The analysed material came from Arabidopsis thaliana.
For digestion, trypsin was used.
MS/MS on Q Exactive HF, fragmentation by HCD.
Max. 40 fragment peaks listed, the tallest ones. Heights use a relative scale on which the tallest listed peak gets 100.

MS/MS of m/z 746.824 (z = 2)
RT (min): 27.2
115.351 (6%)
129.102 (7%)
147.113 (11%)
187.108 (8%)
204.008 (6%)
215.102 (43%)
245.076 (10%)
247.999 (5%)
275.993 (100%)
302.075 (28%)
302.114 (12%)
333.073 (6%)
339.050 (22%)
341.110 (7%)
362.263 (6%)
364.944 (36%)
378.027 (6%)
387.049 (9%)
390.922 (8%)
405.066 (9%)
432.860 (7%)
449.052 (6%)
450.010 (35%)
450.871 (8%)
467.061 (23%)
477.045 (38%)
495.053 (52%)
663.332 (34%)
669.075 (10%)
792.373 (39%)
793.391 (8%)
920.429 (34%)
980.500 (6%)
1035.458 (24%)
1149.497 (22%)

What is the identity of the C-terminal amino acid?
That is lysine (K).

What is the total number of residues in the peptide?
Number of residues: 14.

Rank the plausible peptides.
* VDENDGAESNDSLK - confident, 99%

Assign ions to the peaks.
{"b2": 215.102, "y7": 792.373, "y9": 920.429, "y6": 663.332, "y10": 1035.458, "y11": 1149.497, "y1": 147.113, "a2": 187.108, "y1-18": 129.102}

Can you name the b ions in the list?
b2.

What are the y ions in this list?
y1, y6, y7, y9, y10 and y11.

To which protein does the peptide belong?
MATH domain and coiled-coil domain-containing protein At3g58270 (At3g58270, Q9M2I9), residues 176 to 189; the same sequence is also encoded elsewhere (other genes: 2).